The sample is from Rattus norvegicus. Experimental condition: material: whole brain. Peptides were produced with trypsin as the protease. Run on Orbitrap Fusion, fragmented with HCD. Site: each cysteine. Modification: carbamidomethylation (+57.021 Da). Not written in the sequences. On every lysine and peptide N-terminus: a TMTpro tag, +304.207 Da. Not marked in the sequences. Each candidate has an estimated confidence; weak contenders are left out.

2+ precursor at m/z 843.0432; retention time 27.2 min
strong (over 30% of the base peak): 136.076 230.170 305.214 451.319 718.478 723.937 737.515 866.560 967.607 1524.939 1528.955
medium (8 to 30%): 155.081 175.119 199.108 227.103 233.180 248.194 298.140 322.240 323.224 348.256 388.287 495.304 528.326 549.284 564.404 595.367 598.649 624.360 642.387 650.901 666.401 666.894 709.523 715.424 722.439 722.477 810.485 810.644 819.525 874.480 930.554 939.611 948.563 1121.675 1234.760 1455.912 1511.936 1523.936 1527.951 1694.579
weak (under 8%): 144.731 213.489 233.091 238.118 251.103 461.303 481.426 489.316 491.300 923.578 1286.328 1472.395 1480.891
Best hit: KETPGLK
P(correct): 0.90
Theoretical neutral mass: 1684.0705 Da | Precursor error: +0.8 ppm | Matched intensity: 37% | Bonds covered: 5 of 6 | Precursor neutral mass: 1684.072 Da | Residues the ladder does not order: P4-G5
Assignments:
305.214	whole tag
451.319	y1
564.404	y2
709.523	a1
718.478	y4
737.515	b1
819.525	y5
866.560	b2
930.554	y6-H2O
939.611	a3
948.563	y6
967.607	b3
1121.675	b5
1234.760	b6